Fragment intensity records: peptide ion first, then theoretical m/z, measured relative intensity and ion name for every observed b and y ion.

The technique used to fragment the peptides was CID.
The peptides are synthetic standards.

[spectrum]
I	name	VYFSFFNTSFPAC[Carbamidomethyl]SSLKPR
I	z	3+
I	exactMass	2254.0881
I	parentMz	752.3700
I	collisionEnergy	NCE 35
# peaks
257.179 : 2 <y(4)^2>
263.139 : 115 <b(2)>
272.172 : 10 <y(2)>
344.211 : 2 <y(6)^2>
400.267 : 9 <y(3)>
410.207 : 70 <b(3)>
459.745 : 18 <y(8)^2>
497.239 : 89 <b(4)>
508.271 : 78 <y(9)^2>
513.351 : 7 <y(4)>
581.805 : 87 <y(10)^2>
600.383 : 25 <y(5)>
625.322 : 98 <y(11)^2>
644.308 : 136 <b(5)>
675.845 : 80 <y(12)^2>
687.415 : 52 <y(6)>
791.376 : 39 <b(6)>
806.401 : 999 <y(14)^2>
847.445 : 30 <y(7)>
905.419 : 30 <b(7)>
918.483 : 14 <y(8)>
923.451 : 791 <y(16)^2>
1006.467 : 33 <b(8)>
1015.535 : 44 <y(9)>
1040.995 : 16 <b(18)^2>
1093.499 : 19 <b(9)>
1162.604 : 13 <y(10)>

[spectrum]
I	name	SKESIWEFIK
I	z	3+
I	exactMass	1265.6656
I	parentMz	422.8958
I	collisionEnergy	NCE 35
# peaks
147.113 : 70 <y(1)>
173.092 : 13 <b(3)^2>
204.136 : 17 <y(3)^2>
216.134 : 70 <b(2)>
260.197 : 67 <y(2)>
268.658 : 20 <y(4)^2>
273.150 : 207 <b(5)^2>
345.177 : 171 <b(3)>
361.697 : 999 <y(5)^2>
366.190 : 364 <b(6)^2>
407.265 : 224 <y(3)>
418.239 : 6 <y(6)^2>
430.711 : 42 <b(7)^2>
432.209 : 83 <b(4)>
461.755 : 9 <y(7)^2>
504.245 : 39 <b(8)^2>
526.277 : 167 <y(8)^2>
536.308 : 363 <y(4)>
545.293 : 417 <b(5)>
560.787 : 40 <b(9)^2>
590.324 : 23 <y(9)^2>
722.387 : 520 <y(5)>
731.372 : 36 <b(6)>
860.415 : 2 <b(7)>
1007.483 : 9 <b(8)>

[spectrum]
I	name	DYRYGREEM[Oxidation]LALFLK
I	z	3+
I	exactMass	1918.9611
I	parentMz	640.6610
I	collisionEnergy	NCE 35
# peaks
204.136 : 2 <y(3)^2>
218.103 : 3 <b(3)^2>
260.197 : 53 <y(2)>
279.098 : 9 <b(2)>
296.197 : 3 <y(5)^2>
328.145 : 7 <b(5)^2>
406.196 : 26 <b(6)^2>
407.265 : 46 <y(3)>
426.257 : 7 <y(7)^2>
435.199 : 25 <b(3)>
470.717 : 46 <b(7)^2>
520.349 : 21 <y(4)>
535.239 : 83 <b(8)^2>
555.299 : 21 <y(9)^2>
591.386 : 87 <y(5)>
598.262 : 38 <b(4)>
608.756 : 94 <b(9)^2>
655.283 : 5 <b(5)>
661.860 : 22 <y(11)^2>
665.298 : 31 <b(10)^2>
700.817 : 203 <b(11)^2>
704.471 : 37 <y(6)>
743.392 : 128 <y(12)^2>
757.359 : 472 <b(12)^2>
811.385 : 49 <b(6)>
821.443 : 28 <y(13)^2>
830.893 : 999 <b(13)^2>
851.506 : 42 <y(7)>
887.435 : 771 <b(14)^2>
940.427 : 5 <b(7)>
980.549 : 10 <y(8)>
1069.470 : 4 <b(8)>
1109.591 : 4 <y(9)>
1216.505 : 1 <b(9)>

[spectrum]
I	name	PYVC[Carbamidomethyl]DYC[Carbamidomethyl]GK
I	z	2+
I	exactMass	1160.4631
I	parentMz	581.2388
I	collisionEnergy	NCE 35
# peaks
204.134 : 23 <y(2)>
261.123 : 359 <b(2)>
264.118 : 1 <y(4)^2>
360.192 : 134 <b(3)>
364.165 : 36 <y(3)>
401.647 : 5 <y(6)^2>
451.181 : 29 <y(7)^2>
520.222 : 53 <b(4)>
527.228 : 299 <y(4)>
532.712 : 42 <y(8)^2>
635.249 : 206 <b(5)>
642.255 : 130 <y(5)>
798.313 : 14 <b(6)>
802.286 : 632 <y(6)>
901.354 : 999 <y(7)>
958.343 : 33 <b(7)>
1015.365 : 30 <b(8)>
1064.418 : 165 <y(8)>

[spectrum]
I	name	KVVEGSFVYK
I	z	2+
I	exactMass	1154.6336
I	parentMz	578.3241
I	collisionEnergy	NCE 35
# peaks
228.171 : 89 <b(2)>
257.155 : 1 <b(5)^2>
310.176 : 152 <y(2)>
322.176 : 1 <y(5)^2>
327.239 : 49 <b(3)>
350.687 : 1 <y(6)^2>
409.245 : 47 <y(3)>
415.208 : 26 <y(7)^2>
456.282 : 48 <b(4)>
464.742 : 17 <y(8)^2>
505.271 : 16 <b(9)^2>
513.303 : 20 <b(5)>
514.277 : 45 <y(9)^2>
556.313 : 96 <y(4)>
600.335 : 10 <b(6)>
643.345 : 34 <y(5)>
700.366 : 303 <y(6)>
747.404 : 45 <b(7)>
829.409 : 360 <y(7)>
846.472 : 208 <b(8)>
928.477 : 999 <y(8)>
1009.535 : 127 <b(9)>
1027.546 : 608 <y(9)>

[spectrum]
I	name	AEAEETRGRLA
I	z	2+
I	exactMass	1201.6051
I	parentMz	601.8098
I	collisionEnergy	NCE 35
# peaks
201.087 : 54 <b(2)>
203.139 : 8 <y(2)>
272.124 : 23 <b(3)>
286.685 : 4 <y(5)^2>
337.209 : 158 <y(6)^2>
359.240 : 6 <y(3)>
394.183 : 1 <b(7)^2>
401.730 : 146 <y(7)^2>
416.262 : 93 <y(4)>
466.251 : 62 <y(8)^2>
500.744 : 204 <b(9)^2>
501.770 : 999 <y(9)^2>
530.209 : 13 <b(5)>
557.286 : 54 <b(10)^2>
566.291 : 400 <y(10)^2>
572.363 : 21 <y(5)>
631.257 : 7 <b(6)>
673.410 : 19 <y(6)>
787.358 : 40 <b(7)>
802.453 : 4 <y(7)>
844.380 : 6 <b(8)>
931.496 : 1 <y(8)>
1000.481 : 1 <b(9)>
1002.533 : 5 <y(9)>

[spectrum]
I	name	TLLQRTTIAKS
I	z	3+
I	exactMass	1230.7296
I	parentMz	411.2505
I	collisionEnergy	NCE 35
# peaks
209.637 : 1 <y(4)^2>
215.139 : 99 <b(2)>
234.145 : 3 <y(2)>
260.160 : 1 <y(5)^2>
305.182 : 8 <y(3)>
306.695 : 4 <b(5)^2>
310.684 : 3 <y(6)^2>
328.223 : 11 <b(3)>
357.219 : 7 <b(6)^2>
388.735 : 15 <y(7)^2>
418.266 : 12 <y(4)>
452.764 : 61 <y(8)^2>
464.285 : 5 <b(8)^2>
509.306 : 999 <y(9)^2>
519.314 : 7 <y(5)>
563.851 : 6 <b(10)^2>
565.848 : 16 <y(10)^2>
612.383 : 1 <b(5)>
620.361 : 4 <y(6)>
713.430 : 3 <b(6)>
776.462 : 1 <y(7)>
814.478 : 1 <b(7)>
927.562 : 1 <b(8)>
998.599 : 1 <b(9)>

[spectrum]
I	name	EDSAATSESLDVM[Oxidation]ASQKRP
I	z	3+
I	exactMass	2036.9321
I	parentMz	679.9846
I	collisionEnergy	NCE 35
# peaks
245.077 : 7 <b(2)>
272.172 : 3 <y(2)>
332.109 : 9 <b(3)>
400.267 : 1 <y(3)>
403.146 : 5 <b(4)>
417.219 : 10 <y(7)^2>
466.753 : 8 <y(8)^2>
474.183 : 14 <b(5)>
524.266 : 10 <y(9)^2>
528.325 : 3 <y(4)>
575.231 : 4 <b(6)>
580.808 : 15 <y(10)^2>
615.357 : 7 <y(5)>
624.324 : 91 <y(11)^2>
662.263 : 309 <b(7)>
688.846 : 77 <y(12)^2>
732.362 : 318 <y(13)^2>
782.885 : 999 <y(14)^2>
791.305 : 4 <b(8)>
818.404 : 632 <y(15)^2>
833.430 : 3 <y(7)>
853.923 : 105 <y(16)^2>
878.337 : 2 <b(9)>
897.439 : 88 <y(17)^2>
961.942 : 50 <b(18)^2>
1352.552 : 1 <b(13)>

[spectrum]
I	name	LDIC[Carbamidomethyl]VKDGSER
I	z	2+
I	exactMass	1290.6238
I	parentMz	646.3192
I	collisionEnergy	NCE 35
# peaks
229.118 : 12 <b(2)>
282.125 : 11 <y(5)^2>
304.162 : 5 <y(2)>
342.202 : 17 <b(3)>
346.172 : 3 <y(6)^2>
365.202 : 1 <b(6)^2>
391.194 : 10 <y(3)>
395.706 : 8 <y(7)^2>
448.215 : 232 <y(4)>
451.226 : 2 <b(8)^2>
475.722 : 162 <y(8)^2>
494.742 : 1 <b(9)^2>
502.233 : 35 <b(4)>
532.264 : 999 <y(9)^2>
559.263 : 1 <b(10)^2>
563.242 : 190 <y(5)>
589.777 : 69 <y(10)^2>
601.301 : 76 <b(5)>
691.337 : 267 <y(6)>
729.396 : 7 <b(6)>
790.405 : 173 <y(7)>
844.423 : 106 <b(7)>
901.445 : 3 <b(8)>
950.436 : 115 <y(8)>
988.477 : 5 <b(9)>
1063.520 : 18 <y(9)>
1117.519 : 18 <b(10)>
1178.547 : 2 <y(10)>

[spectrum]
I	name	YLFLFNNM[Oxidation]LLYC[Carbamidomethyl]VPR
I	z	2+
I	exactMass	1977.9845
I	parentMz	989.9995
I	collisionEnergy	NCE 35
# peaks
277.155 : 4 <b(2)>
371.240 : 124 <y(3)>
424.223 : 103 <b(3)>
531.271 : 455 <y(4)>
534.272 : 2 <y(8)^2>
537.307 : 60 <b(4)>
591.294 : 5 <y(9)^2>
648.315 : 13 <y(10)^2>
684.376 : 68 <b(5)>
694.334 : 999 <y(5)>
721.850 : 44 <y(11)^2>
778.392 : 138 <y(12)^2>
798.419 : 54 <b(6)>
807.418 : 299 <y(6)>
851.926 : 292 <y(13)^2>
908.468 : 30 <y(14)^2>
912.461 : 52 <b(7)>
920.502 : 191 <y(7)>
1059.497 : 40 <b(8)>
1067.538 : 116 <y(8)>
1172.581 : 113 <b(9)>
1181.581 : 183 <y(9)>
1285.665 : 273 <b(10)>
1295.624 : 339 <y(10)>
1442.692 : 347 <y(11)>
1448.728 : 159 <b(11)>
1555.776 : 59 <y(12)>
1608.759 : 84 <b(12)>
1702.844 : 7 <y(13)>
1707.827 : 199 <b(13)>
1804.880 : 12 <b(14)>
1815.928 : 1 <y(14)>

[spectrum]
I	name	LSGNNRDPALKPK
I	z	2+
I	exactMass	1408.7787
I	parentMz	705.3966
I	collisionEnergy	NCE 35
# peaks
244.166 : 147 <y(2)>
258.145 : 1 <b(3)>
372.188 : 49 <b(4)>
372.261 : 49 <y(3)>
379.183 : 2 <b(7)^2>
463.228 : 16 <b(9)^2>
485.345 : 16 <y(4)>
486.231 : 5 <b(5)>
519.770 : 20 <b(10)^2>
519.806 : 20 <y(9)^2>
556.382 : 3 <y(5)>
576.828 : 6 <y(10)^2>
583.817 : 36 <b(11)^2>
605.339 : 23 <y(11)^2>
632.344 : 74 <b(12)^2>
642.332 : 24 <b(6)>
653.434 : 765 <y(6)>
757.359 : 999 <b(7)>
768.461 : 10 <y(7)>
854.411 : 4 <b(8)>
924.562 : 5 <y(8)>
925.449 : 78 <b(9)>
1038.533 : 368 <b(10)>
1038.605 : 368 <y(9)>
1152.648 : 1 <y(10)>
1166.628 : 583 <b(11)>
1209.670 : 2 <y(11)>
1263.680 : 1 <b(12)>

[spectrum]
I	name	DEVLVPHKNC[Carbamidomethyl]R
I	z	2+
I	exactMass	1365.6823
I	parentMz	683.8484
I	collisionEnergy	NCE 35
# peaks
245.077 : 85 <b(2)>
335.150 : 5 <y(2)>
344.145 : 236 <b(3)>
357.677 : 33 <y(5)^2>
395.708 : 8 <b(7)^2>
406.203 : 101 <y(6)^2>
449.193 : 44 <y(3)>
455.737 : 38 <y(7)^2>
457.229 : 249 <b(4)>
459.756 : 14 <b(8)^2>
512.279 : 50 <y(8)^2>
516.777 : 2 <b(9)^2>
556.298 : 81 <b(5)>
561.814 : 114 <y(9)^2>
577.287 : 73 <y(4)>
596.793 : 14 <b(10)^2>
626.335 : 154 <y(10)^2>
714.346 : 23 <y(5)>
790.409 : 9 <b(7)>
811.399 : 999 <y(6)>
910.468 : 96 <y(7)>
918.504 : 26 <b(8)>
1023.552 : 29 <y(8)>
1032.547 : 4 <b(9)>
1122.620 : 7 <y(9)>
1192.578 : 8 <b(10)>

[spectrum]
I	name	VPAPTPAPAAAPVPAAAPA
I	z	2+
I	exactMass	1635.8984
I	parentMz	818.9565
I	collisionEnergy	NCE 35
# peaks
258.145 : 31 <y(3)>
268.166 : 5 <b(3)>
329.182 : 7 <y(4)>
365.218 : 7 <b(4)>
400.219 : 9 <y(5)>
466.266 : 20 <b(5)>
497.272 : 280 <y(6)>
563.319 : 34 <b(6)>
596.340 : 21 <y(7)>
634.356 : 50 <b(7)>
693.393 : 110 <y(8)>
731.409 : 42 <b(8)>
764.430 : 102 <y(9)>
802.446 : 82 <b(9)>
835.467 : 44 <y(10)>
873.483 : 103 <b(10)>
906.504 : 55 <y(11)>
944.520 : 235 <b(11)>
1003.557 : 46 <y(12)>
1041.573 : 23 <b(12)>
1074.594 : 17 <y(13)>
1140.641 : 916 <b(13)>
1171.647 : 41 <y(14)>
1237.694 : 12 <b(14)>
1272.695 : 14 <y(15)>
1308.731 : 40 <b(15)>
1379.768 : 84 <b(16)>
1440.785 : 2 <y(17)>
1450.805 : 999 <b(17)>
1547.858 : 1 <b(18)>

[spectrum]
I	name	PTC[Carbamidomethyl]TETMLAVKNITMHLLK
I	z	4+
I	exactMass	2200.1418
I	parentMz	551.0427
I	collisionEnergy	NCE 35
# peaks
187.144 : 32 <y(3)^2>
199.108 : 77 <b(2)>
214.465 : 8 <y(5)^3>
248.148 : 11 <y(6)^3>
255.674 : 39 <y(4)^2>
260.197 : 27 <y(2)>
285.842 : 45 <y(7)^3>
321.194 : 41 <y(5)^2>
359.138 : 39 <b(3)>
371.718 : 29 <y(6)^2>
373.281 : 74 <y(3)>
399.578 : 32 <y(10)^3>
423.257 : 128 <y(11)^3>
428.260 : 44 <y(7)^2>
460.186 : 36 <b(4)>
460.951 : 275 <y(12)^3>
485.281 : 146 <y(8)^2>
504.632 : 175 <y(13)^3>
510.340 : 155 <y(4)>
538.314 : 43 <y(14)^3>
549.329 : 1 <y(9)^2>
581.328 : 70 <y(15)^3>
589.229 : 124 <b(5)>
598.863 : 320 <y(10)^2>
610.297 : 130 <b(16)^3>
616.804 : 38 <b(11)^2>
634.381 : 532 <y(11)^2>
641.380 : 286 <y(5)>
647.991 : 194 <b(17)^3>
690.276 : 186 <b(6)>
690.923 : 999 <y(12)^2>
730.368 : 50 <b(13)^2>
742.428 : 164 <y(6)>
756.444 : 242 <y(13)^2>
806.967 : 138 <y(14)^2>
821.317 : 205 <b(7)>
846.412 : 11 <b(15)^2>
855.512 : 33 <y(7)>
871.489 : 47 <y(15)^2>
914.941 : 31 <b(16)^2>
922.013 : 125 <y(16)^2>
934.401 : 46 <b(8)>
969.555 : 84 <y(8)>
971.483 : 36 <b(17)^2>
1002.028 : 30 <y(17)^2>
1005.438 : 53 <b(9)>
1097.650 : 12 <y(9)>
1104.506 : 24 <b(10)>
1196.718 : 3 <y(10)>
1232.601 : 4 <b(11)>
1380.840 : 4 <y(12)>